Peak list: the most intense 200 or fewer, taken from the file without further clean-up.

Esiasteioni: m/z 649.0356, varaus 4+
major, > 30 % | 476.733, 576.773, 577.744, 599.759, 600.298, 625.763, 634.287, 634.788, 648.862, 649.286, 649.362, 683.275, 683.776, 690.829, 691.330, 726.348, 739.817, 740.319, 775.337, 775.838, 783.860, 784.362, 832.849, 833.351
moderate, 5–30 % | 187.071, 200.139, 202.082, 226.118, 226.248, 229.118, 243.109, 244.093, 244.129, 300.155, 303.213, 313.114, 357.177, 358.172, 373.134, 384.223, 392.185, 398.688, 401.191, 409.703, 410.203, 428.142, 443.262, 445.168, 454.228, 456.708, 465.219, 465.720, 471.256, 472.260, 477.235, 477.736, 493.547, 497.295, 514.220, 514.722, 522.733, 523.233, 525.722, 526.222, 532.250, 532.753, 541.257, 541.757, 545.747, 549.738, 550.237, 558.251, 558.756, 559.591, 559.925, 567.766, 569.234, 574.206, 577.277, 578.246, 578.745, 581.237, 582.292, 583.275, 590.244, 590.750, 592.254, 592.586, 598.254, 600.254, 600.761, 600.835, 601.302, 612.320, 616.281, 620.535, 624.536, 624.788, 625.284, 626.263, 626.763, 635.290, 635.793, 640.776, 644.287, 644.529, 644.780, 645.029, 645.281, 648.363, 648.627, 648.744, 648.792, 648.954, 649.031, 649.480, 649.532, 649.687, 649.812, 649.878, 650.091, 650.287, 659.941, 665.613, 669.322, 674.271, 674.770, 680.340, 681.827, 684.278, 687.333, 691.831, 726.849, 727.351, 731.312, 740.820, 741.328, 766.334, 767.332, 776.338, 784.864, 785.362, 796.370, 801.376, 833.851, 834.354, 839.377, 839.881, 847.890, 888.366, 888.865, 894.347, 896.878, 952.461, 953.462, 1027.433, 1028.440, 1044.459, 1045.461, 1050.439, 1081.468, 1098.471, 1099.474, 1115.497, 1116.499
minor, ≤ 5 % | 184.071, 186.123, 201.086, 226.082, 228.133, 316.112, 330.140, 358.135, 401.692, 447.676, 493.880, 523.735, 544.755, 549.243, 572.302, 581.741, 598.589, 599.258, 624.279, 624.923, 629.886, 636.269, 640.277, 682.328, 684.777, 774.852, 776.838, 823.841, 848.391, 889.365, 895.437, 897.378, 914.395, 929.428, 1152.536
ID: DKNIESNQDALDAEGVS(ph)DDGHKR
Confidence: 0.99
Competing matches: none
Mods: phosphorylation on S17; Molecular formula: C100H162N33O46P; Calculated mass: 2592.1089 Da; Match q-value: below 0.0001; Order taken from the database: D1-K2, G15-V16, S17-D18, G20-H21, K22-R23
Peak identities: int. SN-H2O 184.071, int. DA 187.071, int. NI-CO 200.139, int. AE 201.086, int. SN 202.082, b2-H2O 226.118, int. NI 228.133, int. LD 229.118, int. NQ 243.109, int. QD 244.093, b2 244.129, int. DAL 300.155, y2 303.213, int. DAE 316.112, int. SNQ 330.140, int. NIE 357.177, int. NQD 358.135, b3 358.172, int. DAEG 373.134, b7-H2O²⁺ 392.185, y7-H3PO4²⁺ 398.688, b7²⁺ 401.191, b7²⁺ iso1 401.692, a4 443.262, int. SNQD 445.168, y7²⁺ 447.676, b4-NH3 454.228, b8-NH3²⁺ 456.708, b8²⁺ 465.219, b8²⁺ iso1 465.720, b4 471.256, b4 iso1 472.260, y9-H3PO4²⁺ 476.733, y9-H3PO4²⁺ iso1 477.235, y9-H3PO4²⁺ iso2 477.736, y13³⁺ 493.547, y13³⁺ iso1 493.880, y4 497.295, b9-NH3²⁺ 514.220, b9-NH3²⁺ iso1 514.722, b9²⁺ 522.733, b9²⁺ iso1 523.233, b9²⁺ iso2 523.735, y9²⁺ 525.722, y9²⁺ iso1 526.222, y10-H3PO4²⁺ 541.257, y10-H3PO4²⁺ iso1 541.757, b10-H2O²⁺ 549.243, b10-NH3²⁺ 549.738, b10-NH3²⁺ iso1 550.237, b10²⁺ 558.251, b10²⁺ iso1 558.756, a5 572.302, y11-H3PO4²⁺ 576.773, y11-H3PO4²⁺ iso1 577.277, y10-H2O²⁺ 581.237, y10-H2O²⁺ iso1 581.741, b5-H2O 582.292, b5-NH3 583.275, y10²⁺ 590.244, y10²⁺ iso1 590.750, y16³⁺ 598.254, y16³⁺ iso1 598.589, b5 600.298, b5 iso1 601.302, y5 612.320, precursor-H3PO4⁴⁺ 624.536, precursor-H3PO4⁴⁺ iso1 624.788, y11²⁺ 625.763, y11²⁺ iso1 626.263, y11²⁺ iso2 626.763, y12-H3PO4²⁺ 634.287, y12-H3PO4²⁺ iso1 634.788, y12-H3PO4²⁺ iso2 635.290, y12-H3PO4²⁺ iso3 635.793, y17³⁺ 636.269, precursor-H2O⁴⁺ 644.529, precursor-NH3⁴⁺ 644.780, precursor-NH3⁴⁺ iso1 645.029, precursor-NH3⁴⁺ iso2 645.281, precursor⁴⁺ 649.031, precursor⁴⁺ iso1 649.286, precursor⁴⁺ iso2 649.532, b6-H2O 669.322, y12-H2O²⁺ 674.271, y12-H2O²⁺ iso1 674.770, y12²⁺ 683.275, y12²⁺ iso1 683.776, y12²⁺ iso2 684.278, y12²⁺ iso3 684.777, b6 687.333, y13-H3PO4²⁺ 690.829, y13-H3PO4²⁺ iso1 691.330, y13-H3PO4²⁺ iso2 691.831, y14-H3PO4²⁺ 726.348, y14-H3PO4²⁺ iso1 726.849, y14-H3PO4²⁺ iso2 727.351, y13²⁺ 739.817, y13²⁺ iso1 740.319, y13²⁺ iso2 740.820, y13²⁺ iso3 741.328, y14-H2O²⁺ 766.334, y14²⁺ 775.337, y14²⁺ iso1 775.838, y14²⁺ iso2 776.338, y14²⁺ iso3 776.838, y15-H3PO4²⁺ 783.860, y15-H3PO4²⁺ iso1 784.362, y15-H3PO4²⁺ iso2 784.864, y15-H3PO4²⁺ iso3 785.362, y7-H3PO4 796.370, b7 801.376, y15-H2O²⁺ 823.841, y15²⁺ 832.849, y15²⁺ iso1 833.351, y15²⁺ iso2 833.851, y15²⁺ iso3 834.354, y16-H3PO4²⁺ 847.890, y16-H3PO4²⁺ iso1 848.391, y16-NH3²⁺ 888.366, y16-NH3²⁺ iso1 888.865, y16-NH3²⁺ iso2 889.365, y7 894.347, y8-H3PO4 895.437, y16²⁺ 896.878, y16²⁺ iso1 897.378, b8 929.428, y9-H3PO4 952.461, y9-H3PO4 iso1 953.462, b9-NH3 1027.433, b9-NH3 iso1 1028.440, b9 1044.459, b9 iso1 1045.461, y9 1050.439, b10-NH3 1098.471, b10-NH3 iso1 1099.474, b10 1115.497, b10 iso1 1116.499, y11-H3PO4 1152.536

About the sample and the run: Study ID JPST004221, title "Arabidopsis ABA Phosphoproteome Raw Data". Sample source (organism): Arabidopsis thaliana. Conditions of this sample: strain: Col-0; genotype: wild type; material: root; treatment: abscisic acid (ABA); dose: 50 µM; time: 0 min; extract: phosphopeptide enrichment (HAMMOC). Proteins were cut into peptides with trypsin. Spectra were acquired by HCD fragmentation; the instrument was Q Exactive.